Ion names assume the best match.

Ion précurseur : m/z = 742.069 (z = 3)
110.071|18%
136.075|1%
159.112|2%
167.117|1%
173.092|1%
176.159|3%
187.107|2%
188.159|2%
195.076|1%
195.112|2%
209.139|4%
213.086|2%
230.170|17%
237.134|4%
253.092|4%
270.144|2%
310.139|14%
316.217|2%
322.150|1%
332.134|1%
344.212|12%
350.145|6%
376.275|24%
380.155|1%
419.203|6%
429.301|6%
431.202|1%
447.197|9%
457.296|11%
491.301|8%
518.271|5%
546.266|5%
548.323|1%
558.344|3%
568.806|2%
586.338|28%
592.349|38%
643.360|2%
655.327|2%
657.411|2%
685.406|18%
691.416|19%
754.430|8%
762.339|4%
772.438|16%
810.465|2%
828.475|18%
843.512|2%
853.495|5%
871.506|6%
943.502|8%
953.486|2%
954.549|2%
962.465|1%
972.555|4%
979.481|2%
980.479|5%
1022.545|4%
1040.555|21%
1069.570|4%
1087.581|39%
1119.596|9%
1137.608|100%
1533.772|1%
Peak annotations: 110.071: imm(H), 159.112: int(VS-CO), 167.117: int(PP-CO), 187.107: int(VS), 195.112: int(PP), 209.139: int(HV-CO), 213.086: int(DP), 230.170: tag ion, 237.134: int(HV), 253.092: int(DH), 310.139: int(DPP), 316.217: a1, 344.212: b1, 350.145: int(PDH), 376.275: y1, 429.301: a2, 447.197: int(PPDH), 457.296: b2, 491.301: y2, 546.266: int(PPDHV), 558.344: a3, 586.338: b3, 592.349: y3, 657.411: a4, 685.406: b4, 691.416: y4, 754.430: b5-H2O, 772.438: b5, 810.465: y5-H2O, 828.475: y5, 843.512: a6, 853.495: b6-H2O, 871.506: b6, 943.502: y6, 954.549: b7-H2O, 972.555: b7, 1022.545: y7-H2O, 1040.555: y7, 1069.570: b8-H2O, 1087.581: b8, 1119.596: y8-H2O, 1137.608: y8, 1533.772: b12
Peptide call: [TMT6plex]-NIEVSVTDPPDHVTDK[TMT6plex]
Reliability: very high
Competing matches: -
Theoretical neutral mass: 2223.1789 Da | Bonds covered: 15 of 15 | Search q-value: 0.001 | Protein match: VWFA domain-containing protein (NEMVEDRAFT_v1g207953, A7S7E3) | Location: 4774-4789 | Organism: Nematostella vectensis | Neutral mass: 2223.185 Da | Residues the ladder does not order: none

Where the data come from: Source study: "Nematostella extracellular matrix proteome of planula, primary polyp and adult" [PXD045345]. Taxon: Nematostella vectensis. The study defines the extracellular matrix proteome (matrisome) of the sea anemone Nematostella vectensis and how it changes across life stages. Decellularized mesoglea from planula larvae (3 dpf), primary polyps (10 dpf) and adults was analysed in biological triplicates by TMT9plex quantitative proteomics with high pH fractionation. The sample: material: decellularized mesoglea (extracellular matrix). Digestion of the proteins employed trypsin. The measurements were made on Q Exactive.